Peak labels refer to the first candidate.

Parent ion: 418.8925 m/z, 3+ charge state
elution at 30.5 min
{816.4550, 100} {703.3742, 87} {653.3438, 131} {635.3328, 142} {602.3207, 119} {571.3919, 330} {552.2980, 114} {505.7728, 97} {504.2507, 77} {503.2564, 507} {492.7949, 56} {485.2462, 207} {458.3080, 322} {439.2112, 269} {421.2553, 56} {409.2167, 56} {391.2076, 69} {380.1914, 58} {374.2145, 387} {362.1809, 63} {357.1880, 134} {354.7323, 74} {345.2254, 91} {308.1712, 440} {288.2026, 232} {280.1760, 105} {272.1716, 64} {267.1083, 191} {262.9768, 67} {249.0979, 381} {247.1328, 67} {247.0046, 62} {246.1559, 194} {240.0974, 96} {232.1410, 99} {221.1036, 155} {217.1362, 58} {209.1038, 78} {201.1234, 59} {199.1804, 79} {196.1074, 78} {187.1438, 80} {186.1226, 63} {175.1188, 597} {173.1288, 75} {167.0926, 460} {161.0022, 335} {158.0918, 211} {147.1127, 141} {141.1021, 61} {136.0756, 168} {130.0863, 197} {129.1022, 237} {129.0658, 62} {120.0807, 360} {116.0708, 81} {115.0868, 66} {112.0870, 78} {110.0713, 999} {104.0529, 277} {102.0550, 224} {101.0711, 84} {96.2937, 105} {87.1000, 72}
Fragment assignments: [(175.1188, "y1"), (246.1559, "y2"), (374.2145, "y3"), (503.2564, "y4"), (602.3207, "y5"), (703.3742, "y6"), (816.4550, "y7"), (505.7728, "y8++"), (439.2112, "b3"), (552.2980, "b4"), (653.3438, "b5"), (158.0918, "y1-NH3"), (357.1880, "y3-NH3"), (485.2462, "y4-H2O"), (635.3328, "b5-H2O"), (217.1362, "a2"), (173.1288, "internal-TV-CO"), (201.1234, "internal-TV"), (280.1760, "internal-LH[Carbamidomethyl]-CO"), (308.1712, "internal-LH[Carbamidomethyl]"), (391.2076, "internal-H[Carbamidomethyl]LT-H2O"), (409.2167, "internal-H[Carbamidomethyl]LT"), (421.2553, "internal-LH[Carbamidomethyl]L"), (101.0711, "imm Q"), (102.0550, "imm E"), (104.0529, "imm M"), (110.0713, "imm H"), (112.0870, "imm R-NH3")]
Possible sequences:
1. MLH[Carbamidomethyl]LTVEQAR [medium]
2. [Carbamidomethyl]-MLHLTVEQAR [very low]
Source protein: Nucleoside diphosphate kinase (ndk, P0A764) | Organism: Escherichia coli

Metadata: Sample from Escherichia coli. Digestion: trypsin. For these measurements the instrument was Q Exactive and fragmentation was done by HCD.